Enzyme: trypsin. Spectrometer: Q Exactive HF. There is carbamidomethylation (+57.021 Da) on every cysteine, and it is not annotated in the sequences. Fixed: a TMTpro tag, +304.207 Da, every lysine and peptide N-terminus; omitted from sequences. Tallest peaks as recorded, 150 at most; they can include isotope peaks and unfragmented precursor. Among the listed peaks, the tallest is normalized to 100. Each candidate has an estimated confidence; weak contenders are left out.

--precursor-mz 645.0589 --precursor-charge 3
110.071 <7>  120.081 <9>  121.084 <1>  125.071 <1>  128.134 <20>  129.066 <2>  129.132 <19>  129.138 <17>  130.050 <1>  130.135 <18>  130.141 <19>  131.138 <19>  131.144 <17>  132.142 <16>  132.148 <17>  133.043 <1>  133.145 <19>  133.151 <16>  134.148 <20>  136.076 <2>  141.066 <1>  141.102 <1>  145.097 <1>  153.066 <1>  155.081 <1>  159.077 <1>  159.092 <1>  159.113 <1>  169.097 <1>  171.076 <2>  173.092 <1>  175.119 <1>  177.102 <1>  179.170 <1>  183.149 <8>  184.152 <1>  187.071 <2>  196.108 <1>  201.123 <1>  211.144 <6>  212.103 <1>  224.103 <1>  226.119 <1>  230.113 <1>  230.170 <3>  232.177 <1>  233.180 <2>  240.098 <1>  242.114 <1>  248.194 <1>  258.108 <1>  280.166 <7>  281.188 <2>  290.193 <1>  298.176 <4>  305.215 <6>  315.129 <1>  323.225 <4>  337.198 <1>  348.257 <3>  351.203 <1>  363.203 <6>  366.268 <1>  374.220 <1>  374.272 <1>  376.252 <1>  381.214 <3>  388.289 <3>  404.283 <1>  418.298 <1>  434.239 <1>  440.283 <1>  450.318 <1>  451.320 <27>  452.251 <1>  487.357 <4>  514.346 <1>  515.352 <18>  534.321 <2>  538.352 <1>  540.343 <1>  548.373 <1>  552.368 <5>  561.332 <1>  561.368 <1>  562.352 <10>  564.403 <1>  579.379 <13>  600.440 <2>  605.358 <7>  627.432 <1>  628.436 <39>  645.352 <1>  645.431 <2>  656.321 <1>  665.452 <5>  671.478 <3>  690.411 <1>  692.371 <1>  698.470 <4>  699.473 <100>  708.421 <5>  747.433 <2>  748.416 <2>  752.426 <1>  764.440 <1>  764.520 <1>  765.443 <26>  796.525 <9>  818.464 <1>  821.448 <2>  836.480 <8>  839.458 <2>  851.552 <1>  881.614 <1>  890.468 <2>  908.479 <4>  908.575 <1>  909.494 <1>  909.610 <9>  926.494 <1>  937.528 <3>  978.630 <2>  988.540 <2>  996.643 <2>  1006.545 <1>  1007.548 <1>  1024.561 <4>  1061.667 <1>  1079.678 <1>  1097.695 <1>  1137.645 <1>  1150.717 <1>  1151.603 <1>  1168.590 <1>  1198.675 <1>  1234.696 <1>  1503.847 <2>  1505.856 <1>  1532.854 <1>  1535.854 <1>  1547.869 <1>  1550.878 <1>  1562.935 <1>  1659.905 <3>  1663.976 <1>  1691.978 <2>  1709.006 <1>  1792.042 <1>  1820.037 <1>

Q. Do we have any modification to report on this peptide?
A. No, none.

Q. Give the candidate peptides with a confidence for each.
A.
- PILAPLSTAGEQK	near certain, 99%

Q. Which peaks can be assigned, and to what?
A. 128.134 reporter ion, 129.066 int AG, 129.132 reporter ion, 129.138 reporter ion, 130.135 reporter ion, 130.141 reporter ion, 131.138 reporter ion, 131.144 reporter ion, 132.142 reporter ion, 132.148 reporter ion, 133.145 reporter ion, 133.151 reporter ion, 134.148 reporter ion, 141.102 int AP-CO, 145.097 int TA-CO, 155.081 int TA-H2O, 159.077 int GE-CO, 169.097 int AP, 173.092 int TA, 183.149 int PL-CO, 184.152 int PL-CO isotope, 187.071 int GE, 201.123 int LS, 211.144 int PL, 212.103 int TAG-H2O, 230.113 int TAG, 240.098 int EQ-H2O, 258.108 int EQ, 280.166 int PLS-H2O, 290.193 y2++, 298.176 int PLS, 305.215 whole tag, 315.129 int GEQ, 374.220 y4-H2O++, 374.272 a1+, 451.320 y1+, 487.357 a2+, 515.352 b2+, 561.368 y2-H2O+, 562.352 y2-NH3+, 579.379 y2+, 600.440 a3+, 628.436 b3+, 671.478 a4+, 690.411 y3-H2O+, 699.473 b4+, 708.421 y3+, 747.433 y4-H2O+, 748.416 y4-NH3+, 765.443 y4+, 796.525 b5+, 818.464 y5-H2O+, 836.480 y5+, 881.614 a6+, 909.610 b6+, 937.528 y6+, 978.630 b7-H2O+, 996.643 b7+, 1006.545 y7-H2O+, 1007.548 y7-H2O+ isotope, 1024.561 y7+, 1079.678 b8-H2O+, 1097.695 b8+, 1137.645 y8+, 1150.717 b9-H2O+, 1234.696 y9+

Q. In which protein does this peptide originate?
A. Phosphatidylinositol 4,5-bisphosphate 5-phosphatase A (Inpp5j, Q9JMC1), residues 84 to 96.

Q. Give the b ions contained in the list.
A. b2, b3, b4, b5, b6, b7 and b8.

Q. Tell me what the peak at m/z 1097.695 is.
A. m/z 1097.695 is labelled b8+, which refers to the first 8 residues (PILAPLST), charge 1+.

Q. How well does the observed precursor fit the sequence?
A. Taking 645.0586 as the calculated m/z, the error equals +0.4 ppm.